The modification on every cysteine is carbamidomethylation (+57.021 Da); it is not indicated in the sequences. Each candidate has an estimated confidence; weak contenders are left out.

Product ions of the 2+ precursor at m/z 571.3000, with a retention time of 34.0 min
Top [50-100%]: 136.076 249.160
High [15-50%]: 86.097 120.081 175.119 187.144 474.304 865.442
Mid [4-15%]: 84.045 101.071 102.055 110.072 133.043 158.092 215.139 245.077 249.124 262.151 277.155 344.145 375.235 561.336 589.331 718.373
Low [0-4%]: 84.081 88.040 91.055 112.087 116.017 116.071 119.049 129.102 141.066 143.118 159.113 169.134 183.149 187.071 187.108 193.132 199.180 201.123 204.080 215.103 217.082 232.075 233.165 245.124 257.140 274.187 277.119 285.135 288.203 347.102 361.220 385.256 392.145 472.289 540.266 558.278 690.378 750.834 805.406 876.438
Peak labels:
- 136.076: Imm-Y
- 249.160: a2
- 86.097: Imm-L/I
- 120.081: Imm-F
- 175.119: y1
- 865.442: y7
- 474.304: y4
- 277.155: b2
- 245.077: int(ED)
- 589.331: y5
- 102.055: Imm-E
- 718.373: y6
- 249.124: int(FE-CO)
- 84.045: Imm-E-H2O
- 158.092: y1-NH3
- 187.108: int(SV)
- 277.119: int(FE)
- 361.220: y3
- 392.145: int(FED)
- 159.113: int(SV-CO)
- 217.082: int(ED-CO)
- 201.123: int(LS)
- 88.040: Imm-D
- 274.187: y2
- 112.087: Imm-R-NH3
Leading candidate: YLFEDLSVR (secure)
Modified residues: none; Chemical formula: C53H80N12O16; Theoretical neutral mass: 1140.5815 Da; Bond coverage: 7 of 8; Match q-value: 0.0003; Protein match: 33 kDa chaperonin (hslO, A0AAW4BGZ8); Precursor neutral mass: 1140.585 Da; Order not shown by the fragments: Y1-L2

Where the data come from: Sampled organism(s): Vibrio anguillarum. Cultures in LB with 2% salt (LBs20) at 25°C harvested at several OD600 values or grown in M9va with salmon serum; pellet and secretome separated, bead homogenization, TCA precipitation, trypsin digestion, nanoLC-MS/MS on Ultimate 3000 with Q Exactive. The peptides result from digestion with trypsin. Fragmentation was carried out by HCD, with Q Exactive as the instrument.